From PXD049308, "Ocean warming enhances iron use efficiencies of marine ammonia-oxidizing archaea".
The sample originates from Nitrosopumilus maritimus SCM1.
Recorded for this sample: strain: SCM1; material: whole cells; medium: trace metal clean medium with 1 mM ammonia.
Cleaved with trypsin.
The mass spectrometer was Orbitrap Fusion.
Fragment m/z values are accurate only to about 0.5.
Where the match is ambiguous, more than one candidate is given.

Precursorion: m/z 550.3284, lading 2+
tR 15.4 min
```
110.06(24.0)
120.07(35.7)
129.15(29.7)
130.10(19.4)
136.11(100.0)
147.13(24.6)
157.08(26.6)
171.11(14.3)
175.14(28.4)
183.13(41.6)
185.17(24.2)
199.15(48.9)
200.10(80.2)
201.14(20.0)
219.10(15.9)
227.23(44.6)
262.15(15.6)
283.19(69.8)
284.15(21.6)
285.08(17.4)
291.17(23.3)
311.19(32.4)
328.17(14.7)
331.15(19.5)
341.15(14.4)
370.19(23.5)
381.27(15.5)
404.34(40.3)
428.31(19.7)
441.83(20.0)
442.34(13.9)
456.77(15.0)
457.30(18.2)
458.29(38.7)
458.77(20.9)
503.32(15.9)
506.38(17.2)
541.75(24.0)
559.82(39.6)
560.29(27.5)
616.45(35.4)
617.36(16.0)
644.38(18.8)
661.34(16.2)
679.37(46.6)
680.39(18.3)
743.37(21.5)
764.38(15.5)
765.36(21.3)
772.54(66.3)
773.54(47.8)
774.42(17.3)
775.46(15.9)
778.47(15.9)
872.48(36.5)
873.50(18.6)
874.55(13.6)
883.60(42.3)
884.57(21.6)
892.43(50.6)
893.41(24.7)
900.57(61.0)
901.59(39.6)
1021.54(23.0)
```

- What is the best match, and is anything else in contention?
  AQQGVLVIGSK (99%)

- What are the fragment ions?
  y1 147.13, y3 291.17, y4 404.34, y5 503.32, y6 616.45, y8 772.54, y9 900.57, b2 200.10, b3 328.17, y1-18 129.15, b2-17 183.13, b3-17 311.19, b7-17 679.37, y6+i 617.36, b7-17+i 680.39, y9+i 901.59